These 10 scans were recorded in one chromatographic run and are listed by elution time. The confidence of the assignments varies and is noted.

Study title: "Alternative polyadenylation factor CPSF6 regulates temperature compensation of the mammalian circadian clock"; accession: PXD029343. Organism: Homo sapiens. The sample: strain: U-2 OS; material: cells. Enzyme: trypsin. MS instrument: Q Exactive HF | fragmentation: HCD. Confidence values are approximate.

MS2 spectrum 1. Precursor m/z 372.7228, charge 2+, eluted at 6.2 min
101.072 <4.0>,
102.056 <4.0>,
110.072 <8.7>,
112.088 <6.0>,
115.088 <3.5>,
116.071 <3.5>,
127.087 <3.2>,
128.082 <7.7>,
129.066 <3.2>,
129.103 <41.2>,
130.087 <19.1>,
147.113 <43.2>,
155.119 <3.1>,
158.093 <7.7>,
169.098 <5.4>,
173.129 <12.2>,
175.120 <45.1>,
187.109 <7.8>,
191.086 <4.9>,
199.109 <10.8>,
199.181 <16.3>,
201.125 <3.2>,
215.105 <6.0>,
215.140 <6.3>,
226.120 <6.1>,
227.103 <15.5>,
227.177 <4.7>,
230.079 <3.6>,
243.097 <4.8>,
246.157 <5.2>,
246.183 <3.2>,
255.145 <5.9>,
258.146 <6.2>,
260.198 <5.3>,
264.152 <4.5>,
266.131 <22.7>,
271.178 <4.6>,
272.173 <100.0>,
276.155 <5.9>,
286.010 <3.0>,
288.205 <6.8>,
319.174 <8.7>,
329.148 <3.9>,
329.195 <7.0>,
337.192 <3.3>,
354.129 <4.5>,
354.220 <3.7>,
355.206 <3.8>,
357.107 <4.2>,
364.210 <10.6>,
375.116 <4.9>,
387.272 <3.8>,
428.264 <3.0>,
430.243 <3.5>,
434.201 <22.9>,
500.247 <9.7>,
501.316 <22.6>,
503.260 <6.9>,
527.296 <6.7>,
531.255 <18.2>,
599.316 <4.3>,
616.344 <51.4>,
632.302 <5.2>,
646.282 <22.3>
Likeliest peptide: KAAGAGAAK [25%]; or KAAAAAGGK [15%]; or KELGAAR [15%]
Identified fragments, assuming the first:
ion	m/z
y1	147.113
y8	616.344
b3	271.178
b7	527.296
b7^2+	264.152
y1-H2O	129.103
y1-NH3	130.087
y2-NH3	201.125
y8-NH3	599.316
b7-H2O^2+	255.145
precursor-NH3^2+	364.210

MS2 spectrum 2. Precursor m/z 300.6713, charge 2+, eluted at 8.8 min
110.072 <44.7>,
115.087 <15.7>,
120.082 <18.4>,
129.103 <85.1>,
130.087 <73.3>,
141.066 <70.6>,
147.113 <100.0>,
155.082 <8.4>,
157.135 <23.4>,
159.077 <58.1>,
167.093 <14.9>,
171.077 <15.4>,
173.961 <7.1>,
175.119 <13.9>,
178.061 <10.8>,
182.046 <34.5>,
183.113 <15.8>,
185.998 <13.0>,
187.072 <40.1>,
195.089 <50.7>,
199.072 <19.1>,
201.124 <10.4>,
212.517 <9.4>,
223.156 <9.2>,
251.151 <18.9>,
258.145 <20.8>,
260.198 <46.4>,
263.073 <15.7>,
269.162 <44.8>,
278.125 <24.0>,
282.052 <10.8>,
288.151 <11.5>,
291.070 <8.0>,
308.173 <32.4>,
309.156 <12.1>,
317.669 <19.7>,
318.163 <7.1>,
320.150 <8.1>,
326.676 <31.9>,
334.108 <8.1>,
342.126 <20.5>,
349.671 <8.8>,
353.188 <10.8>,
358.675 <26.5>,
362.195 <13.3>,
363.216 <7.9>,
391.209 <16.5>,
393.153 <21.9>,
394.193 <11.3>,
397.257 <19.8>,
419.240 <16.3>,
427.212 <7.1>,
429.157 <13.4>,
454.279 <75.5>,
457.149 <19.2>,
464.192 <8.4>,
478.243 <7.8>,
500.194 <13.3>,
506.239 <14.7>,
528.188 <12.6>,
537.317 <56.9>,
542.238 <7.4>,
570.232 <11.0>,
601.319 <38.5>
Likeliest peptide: unidentified

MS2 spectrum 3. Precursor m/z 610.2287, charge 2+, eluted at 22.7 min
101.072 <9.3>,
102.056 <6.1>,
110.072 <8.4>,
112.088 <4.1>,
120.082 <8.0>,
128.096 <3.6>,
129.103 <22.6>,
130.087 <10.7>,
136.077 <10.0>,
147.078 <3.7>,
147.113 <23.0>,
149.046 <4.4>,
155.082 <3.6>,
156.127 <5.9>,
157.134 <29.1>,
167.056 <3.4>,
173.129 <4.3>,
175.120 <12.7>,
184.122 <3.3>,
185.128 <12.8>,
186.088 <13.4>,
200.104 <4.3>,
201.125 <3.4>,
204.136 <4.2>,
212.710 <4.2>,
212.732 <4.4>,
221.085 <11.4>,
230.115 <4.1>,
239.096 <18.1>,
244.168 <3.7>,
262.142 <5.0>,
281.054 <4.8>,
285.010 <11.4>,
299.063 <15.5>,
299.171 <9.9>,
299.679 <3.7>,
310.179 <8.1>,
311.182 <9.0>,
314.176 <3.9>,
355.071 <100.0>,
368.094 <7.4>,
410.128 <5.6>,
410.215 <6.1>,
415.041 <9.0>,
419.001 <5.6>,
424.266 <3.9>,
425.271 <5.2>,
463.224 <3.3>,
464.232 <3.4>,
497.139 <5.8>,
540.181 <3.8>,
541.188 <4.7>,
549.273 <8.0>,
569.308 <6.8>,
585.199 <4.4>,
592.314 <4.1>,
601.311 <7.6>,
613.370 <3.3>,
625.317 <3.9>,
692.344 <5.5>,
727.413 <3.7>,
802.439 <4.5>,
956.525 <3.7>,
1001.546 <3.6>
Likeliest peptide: none found

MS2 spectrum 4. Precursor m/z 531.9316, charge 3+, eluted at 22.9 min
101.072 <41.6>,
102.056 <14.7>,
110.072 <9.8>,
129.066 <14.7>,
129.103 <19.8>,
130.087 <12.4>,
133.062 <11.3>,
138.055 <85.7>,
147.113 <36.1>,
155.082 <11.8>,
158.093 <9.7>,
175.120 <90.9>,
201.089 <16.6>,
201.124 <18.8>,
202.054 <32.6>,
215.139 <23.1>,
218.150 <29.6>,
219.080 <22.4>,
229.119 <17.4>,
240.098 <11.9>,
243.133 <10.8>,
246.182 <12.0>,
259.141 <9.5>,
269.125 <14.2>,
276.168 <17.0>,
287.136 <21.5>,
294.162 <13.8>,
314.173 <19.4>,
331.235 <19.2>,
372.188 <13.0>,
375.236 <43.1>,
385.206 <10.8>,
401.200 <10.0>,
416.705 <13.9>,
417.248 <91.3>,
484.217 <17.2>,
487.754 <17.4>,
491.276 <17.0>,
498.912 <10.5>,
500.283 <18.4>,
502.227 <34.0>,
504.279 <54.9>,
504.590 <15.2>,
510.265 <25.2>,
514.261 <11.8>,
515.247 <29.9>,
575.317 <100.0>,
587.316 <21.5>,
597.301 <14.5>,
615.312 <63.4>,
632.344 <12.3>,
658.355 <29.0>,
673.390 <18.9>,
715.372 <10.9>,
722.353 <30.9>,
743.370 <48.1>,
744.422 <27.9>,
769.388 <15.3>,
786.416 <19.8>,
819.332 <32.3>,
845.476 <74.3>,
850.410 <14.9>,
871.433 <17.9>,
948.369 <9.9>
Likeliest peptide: not identified

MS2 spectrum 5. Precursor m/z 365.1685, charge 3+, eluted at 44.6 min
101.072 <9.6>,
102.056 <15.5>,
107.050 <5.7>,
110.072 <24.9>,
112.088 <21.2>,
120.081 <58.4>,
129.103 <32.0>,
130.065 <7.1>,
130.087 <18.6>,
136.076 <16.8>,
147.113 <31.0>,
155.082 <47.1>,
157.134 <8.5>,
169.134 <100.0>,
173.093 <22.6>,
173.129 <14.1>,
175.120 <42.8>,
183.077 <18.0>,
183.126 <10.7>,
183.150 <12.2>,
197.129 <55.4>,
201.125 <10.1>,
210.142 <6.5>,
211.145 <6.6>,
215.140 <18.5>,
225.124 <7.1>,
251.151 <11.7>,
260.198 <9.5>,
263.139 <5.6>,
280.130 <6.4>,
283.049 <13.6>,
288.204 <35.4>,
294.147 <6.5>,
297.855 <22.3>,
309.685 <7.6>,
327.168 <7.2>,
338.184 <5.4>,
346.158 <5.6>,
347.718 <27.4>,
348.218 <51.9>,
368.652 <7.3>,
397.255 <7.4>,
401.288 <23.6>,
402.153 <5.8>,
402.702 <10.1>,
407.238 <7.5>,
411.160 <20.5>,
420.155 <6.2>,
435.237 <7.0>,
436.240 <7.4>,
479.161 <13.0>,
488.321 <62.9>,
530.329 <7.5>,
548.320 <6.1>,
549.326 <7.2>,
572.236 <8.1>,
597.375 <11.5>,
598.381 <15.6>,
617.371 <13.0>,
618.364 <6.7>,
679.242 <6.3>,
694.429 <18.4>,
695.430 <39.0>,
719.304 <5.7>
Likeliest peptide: no peptide assigned

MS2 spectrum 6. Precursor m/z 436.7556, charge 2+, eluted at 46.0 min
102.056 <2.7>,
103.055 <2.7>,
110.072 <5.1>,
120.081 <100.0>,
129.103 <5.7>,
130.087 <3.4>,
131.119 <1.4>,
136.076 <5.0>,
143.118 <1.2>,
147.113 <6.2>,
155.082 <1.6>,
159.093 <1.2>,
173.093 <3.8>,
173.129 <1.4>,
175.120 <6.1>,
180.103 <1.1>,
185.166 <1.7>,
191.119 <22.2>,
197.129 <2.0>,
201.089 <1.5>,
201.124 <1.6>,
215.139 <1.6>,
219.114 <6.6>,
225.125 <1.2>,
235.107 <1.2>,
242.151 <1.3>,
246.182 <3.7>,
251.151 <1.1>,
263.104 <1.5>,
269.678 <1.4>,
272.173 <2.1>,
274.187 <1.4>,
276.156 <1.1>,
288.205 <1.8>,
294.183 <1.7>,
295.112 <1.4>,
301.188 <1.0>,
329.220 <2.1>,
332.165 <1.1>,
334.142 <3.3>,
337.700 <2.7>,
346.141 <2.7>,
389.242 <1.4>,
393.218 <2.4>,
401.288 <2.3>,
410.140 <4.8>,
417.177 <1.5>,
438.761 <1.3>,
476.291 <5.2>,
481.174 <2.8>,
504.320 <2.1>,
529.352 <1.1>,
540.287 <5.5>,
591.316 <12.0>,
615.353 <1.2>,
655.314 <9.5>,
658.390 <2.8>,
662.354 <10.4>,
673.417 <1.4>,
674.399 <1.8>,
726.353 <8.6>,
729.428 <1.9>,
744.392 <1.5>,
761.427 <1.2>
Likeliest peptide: unknown
Some peaks fit a peptide that may have been co-isolated: FADFM[+15.9949]VK, charge 2, m/z 437.21; its peaks: y1 147.113, b2 219.114, y2 246.182, b3 334.142, y3 393.218, y4 540.287, y5 655.314, y6 726.353

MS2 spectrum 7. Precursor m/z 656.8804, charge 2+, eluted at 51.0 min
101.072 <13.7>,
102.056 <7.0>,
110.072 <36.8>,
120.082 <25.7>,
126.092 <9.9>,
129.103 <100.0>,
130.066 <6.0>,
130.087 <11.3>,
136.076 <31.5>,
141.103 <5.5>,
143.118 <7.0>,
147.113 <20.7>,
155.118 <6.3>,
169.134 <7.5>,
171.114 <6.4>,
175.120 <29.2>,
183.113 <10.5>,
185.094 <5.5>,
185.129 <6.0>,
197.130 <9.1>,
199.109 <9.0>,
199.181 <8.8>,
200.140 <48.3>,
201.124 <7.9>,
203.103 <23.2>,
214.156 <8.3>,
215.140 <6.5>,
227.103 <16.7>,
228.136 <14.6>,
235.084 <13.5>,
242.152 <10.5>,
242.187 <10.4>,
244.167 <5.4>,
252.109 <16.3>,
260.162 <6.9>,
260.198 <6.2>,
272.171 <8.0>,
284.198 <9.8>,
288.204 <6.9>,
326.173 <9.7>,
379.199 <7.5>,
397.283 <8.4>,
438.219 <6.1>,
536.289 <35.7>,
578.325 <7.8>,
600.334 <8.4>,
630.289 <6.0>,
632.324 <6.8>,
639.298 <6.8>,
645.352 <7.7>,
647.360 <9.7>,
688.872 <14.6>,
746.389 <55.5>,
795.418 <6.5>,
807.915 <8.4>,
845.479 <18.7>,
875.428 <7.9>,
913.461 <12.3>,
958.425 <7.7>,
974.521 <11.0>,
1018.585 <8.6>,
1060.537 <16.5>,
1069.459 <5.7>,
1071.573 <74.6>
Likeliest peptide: none found

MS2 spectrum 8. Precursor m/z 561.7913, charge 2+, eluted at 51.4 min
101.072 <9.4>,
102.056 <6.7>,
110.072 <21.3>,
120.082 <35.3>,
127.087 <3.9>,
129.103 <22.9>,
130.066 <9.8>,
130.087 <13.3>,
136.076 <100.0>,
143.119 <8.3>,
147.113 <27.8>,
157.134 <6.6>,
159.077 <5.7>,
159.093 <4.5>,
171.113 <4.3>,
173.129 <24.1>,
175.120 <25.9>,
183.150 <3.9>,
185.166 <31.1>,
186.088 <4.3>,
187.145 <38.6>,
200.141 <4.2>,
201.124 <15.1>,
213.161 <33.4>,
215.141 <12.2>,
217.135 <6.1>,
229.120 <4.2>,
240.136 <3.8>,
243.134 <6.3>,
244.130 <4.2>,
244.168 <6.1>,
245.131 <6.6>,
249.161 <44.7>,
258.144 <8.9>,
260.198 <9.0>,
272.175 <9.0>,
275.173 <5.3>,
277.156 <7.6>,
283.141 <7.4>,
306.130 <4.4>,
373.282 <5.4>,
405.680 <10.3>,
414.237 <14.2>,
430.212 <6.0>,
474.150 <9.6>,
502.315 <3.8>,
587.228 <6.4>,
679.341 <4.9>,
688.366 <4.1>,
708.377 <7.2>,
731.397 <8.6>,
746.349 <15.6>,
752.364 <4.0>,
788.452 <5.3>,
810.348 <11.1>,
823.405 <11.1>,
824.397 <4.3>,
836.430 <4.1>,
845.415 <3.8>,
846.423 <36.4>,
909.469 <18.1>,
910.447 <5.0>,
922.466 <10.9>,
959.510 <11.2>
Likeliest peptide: YLDNDELLK [95%]
Identified fragments:
ion	m/z
y1	147.113
y2	260.198
y3	373.282
y6	731.397
y7	846.423
y8	959.510
b2	277.156
y1-H2O	129.103
y1-NH3	130.087
a2	249.161
int(DNDE)	474.150
E immonium	102.056
Y immonium	136.076

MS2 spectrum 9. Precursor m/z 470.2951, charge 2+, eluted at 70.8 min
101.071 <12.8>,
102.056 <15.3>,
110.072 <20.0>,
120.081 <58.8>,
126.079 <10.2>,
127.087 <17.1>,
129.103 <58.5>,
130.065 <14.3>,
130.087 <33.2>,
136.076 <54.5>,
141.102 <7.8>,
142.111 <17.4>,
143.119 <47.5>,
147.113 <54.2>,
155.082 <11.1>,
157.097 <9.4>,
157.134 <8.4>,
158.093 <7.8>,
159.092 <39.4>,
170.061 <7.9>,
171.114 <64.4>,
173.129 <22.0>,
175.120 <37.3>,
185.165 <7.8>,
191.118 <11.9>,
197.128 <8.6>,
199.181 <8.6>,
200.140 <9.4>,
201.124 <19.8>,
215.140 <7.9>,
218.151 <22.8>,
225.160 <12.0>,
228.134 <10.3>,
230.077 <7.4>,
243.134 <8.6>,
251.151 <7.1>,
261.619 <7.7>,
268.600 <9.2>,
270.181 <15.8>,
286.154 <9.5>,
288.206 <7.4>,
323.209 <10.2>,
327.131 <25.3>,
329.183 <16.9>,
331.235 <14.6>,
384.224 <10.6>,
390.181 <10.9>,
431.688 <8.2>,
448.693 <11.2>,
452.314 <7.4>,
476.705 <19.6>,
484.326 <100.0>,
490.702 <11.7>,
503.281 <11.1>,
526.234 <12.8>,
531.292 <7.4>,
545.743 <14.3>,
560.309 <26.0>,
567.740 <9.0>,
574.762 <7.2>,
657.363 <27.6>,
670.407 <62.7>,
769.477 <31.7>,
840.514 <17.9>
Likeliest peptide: VAVWPVLR [90%]
Identified fragments:
ion	m/z
y1	175.120
y2	288.206
y4	484.326
y5	670.407
y6	769.477
y7	840.514
b2	171.114
b3	270.181
y1-NH3	158.093
a2	143.119
W immonium	159.092

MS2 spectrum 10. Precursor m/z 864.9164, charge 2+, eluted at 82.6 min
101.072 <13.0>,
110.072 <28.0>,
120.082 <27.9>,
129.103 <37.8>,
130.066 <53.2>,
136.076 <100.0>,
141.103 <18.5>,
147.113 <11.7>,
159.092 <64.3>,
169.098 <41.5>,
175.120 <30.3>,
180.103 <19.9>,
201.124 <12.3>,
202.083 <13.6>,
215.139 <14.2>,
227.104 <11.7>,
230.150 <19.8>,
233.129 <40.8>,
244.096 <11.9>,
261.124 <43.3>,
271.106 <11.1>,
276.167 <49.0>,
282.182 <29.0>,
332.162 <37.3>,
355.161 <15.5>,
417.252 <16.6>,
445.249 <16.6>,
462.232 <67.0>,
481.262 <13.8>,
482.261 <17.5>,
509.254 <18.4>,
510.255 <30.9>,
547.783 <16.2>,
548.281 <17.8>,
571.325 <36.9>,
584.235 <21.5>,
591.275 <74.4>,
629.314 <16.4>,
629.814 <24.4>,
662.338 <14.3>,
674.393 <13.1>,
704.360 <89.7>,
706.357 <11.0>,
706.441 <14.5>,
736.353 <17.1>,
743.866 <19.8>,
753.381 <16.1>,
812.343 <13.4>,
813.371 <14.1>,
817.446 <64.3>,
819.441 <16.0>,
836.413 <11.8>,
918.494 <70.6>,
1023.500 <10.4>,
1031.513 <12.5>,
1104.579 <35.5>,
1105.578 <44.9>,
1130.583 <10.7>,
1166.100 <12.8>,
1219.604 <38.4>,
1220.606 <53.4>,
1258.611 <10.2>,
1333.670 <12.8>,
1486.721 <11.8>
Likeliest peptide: no reliable match